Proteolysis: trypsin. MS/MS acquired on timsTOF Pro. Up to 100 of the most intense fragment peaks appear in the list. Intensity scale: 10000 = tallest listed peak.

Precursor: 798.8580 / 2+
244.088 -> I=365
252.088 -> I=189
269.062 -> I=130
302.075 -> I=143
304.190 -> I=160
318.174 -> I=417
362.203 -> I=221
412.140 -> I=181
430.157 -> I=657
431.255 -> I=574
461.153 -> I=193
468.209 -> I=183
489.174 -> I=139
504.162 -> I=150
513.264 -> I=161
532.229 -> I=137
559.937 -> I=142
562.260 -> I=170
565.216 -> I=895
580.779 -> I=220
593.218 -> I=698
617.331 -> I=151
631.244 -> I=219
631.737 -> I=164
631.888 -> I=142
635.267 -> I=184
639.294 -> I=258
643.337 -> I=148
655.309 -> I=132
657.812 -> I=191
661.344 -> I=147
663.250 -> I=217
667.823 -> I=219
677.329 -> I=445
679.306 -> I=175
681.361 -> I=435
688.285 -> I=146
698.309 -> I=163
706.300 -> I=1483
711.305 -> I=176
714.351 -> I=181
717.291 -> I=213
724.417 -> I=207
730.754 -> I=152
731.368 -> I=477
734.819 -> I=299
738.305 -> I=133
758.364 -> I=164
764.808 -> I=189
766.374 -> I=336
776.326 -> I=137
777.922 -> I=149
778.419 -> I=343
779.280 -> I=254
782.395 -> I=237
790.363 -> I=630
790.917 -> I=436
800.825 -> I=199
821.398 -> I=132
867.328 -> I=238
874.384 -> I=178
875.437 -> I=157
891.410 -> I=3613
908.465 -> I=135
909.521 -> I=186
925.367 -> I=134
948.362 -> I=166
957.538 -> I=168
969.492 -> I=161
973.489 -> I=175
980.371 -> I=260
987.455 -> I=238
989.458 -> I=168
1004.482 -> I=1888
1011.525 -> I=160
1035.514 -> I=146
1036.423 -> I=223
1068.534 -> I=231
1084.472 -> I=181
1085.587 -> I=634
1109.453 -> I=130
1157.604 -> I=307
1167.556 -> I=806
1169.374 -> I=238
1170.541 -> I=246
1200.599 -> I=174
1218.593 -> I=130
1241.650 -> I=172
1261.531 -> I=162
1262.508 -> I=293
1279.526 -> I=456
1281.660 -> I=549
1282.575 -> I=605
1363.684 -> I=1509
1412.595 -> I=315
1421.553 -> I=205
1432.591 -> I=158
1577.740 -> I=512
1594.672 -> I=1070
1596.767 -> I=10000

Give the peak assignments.
891.410 y7
1004.482 y8
706.300 b7
565.216 a6
1167.556 y9
593.218 b6
430.157 b5
1282.575 y10
431.255 y4
731.368 y6
1279.526 b11
677.329 y11++
318.174 y3
244.088 b3
734.819 y12++
1262.508 b11-NH3
980.371 b9
987.455 y8-NH3
461.153 C[Carbamidomethyl]NW internal
412.140 b5-H2O
714.351 y6-NH3
874.384 y7-NH3
1261.531 b11-H2O
1432.591 b13-H2O
617.331 y5
688.285 b7-H2O

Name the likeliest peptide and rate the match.
AGDADYIC[Carbamidomethyl]NWLGNK, very high, 99%

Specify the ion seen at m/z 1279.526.
The m/z 1279.526 peak is b11, meaning the first 11 residues (AGDADYICNWL), charge 1+.

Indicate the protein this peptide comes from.
Carboxypeptidase (PDIGIT_LOCUS9668, A0A9W4UIF6), residues 457 to 470.

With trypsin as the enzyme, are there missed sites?
Zero.

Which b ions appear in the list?
b3, b5, b6, b7, b9 and b11.